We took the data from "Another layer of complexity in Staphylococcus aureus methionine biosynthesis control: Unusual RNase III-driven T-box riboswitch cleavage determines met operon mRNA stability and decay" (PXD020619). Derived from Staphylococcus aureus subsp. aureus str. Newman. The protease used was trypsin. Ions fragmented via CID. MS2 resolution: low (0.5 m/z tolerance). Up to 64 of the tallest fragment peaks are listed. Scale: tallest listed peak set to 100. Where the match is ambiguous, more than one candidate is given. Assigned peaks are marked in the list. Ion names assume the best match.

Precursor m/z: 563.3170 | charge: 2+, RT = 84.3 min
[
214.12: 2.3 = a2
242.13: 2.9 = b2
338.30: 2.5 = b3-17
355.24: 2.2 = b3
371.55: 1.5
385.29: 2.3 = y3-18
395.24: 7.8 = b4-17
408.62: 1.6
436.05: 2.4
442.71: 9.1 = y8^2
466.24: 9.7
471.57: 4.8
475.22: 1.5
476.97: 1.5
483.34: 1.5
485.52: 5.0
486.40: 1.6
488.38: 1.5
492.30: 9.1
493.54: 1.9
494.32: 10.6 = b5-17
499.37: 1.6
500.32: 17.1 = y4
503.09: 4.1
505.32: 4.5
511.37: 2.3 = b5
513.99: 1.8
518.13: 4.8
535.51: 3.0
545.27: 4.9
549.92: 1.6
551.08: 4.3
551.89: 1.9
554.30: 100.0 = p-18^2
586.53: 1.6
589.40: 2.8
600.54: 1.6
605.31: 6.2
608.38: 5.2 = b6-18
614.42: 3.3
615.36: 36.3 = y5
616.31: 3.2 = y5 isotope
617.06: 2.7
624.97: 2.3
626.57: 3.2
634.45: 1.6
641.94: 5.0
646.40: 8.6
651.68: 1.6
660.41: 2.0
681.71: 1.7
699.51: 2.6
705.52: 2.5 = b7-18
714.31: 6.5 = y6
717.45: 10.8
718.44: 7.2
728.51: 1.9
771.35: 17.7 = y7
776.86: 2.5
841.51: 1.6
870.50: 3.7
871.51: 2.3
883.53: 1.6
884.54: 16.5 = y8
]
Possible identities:
1) QILGVDPAFR(+10), almost certain, 99%
Molecular formula: C45[13C]6H82N10[15N]4O14 | Precursor mass error: -2.1 ppm | Intensity explained: 62% | Source protein: S1 RNA binding domain protein (NWMN_1969, A0A0H3KHW5) | Location: 316-325 | Protein's organism: Staphylococcus aureus | Stretches of unproven order: Q1-I2, P7-R10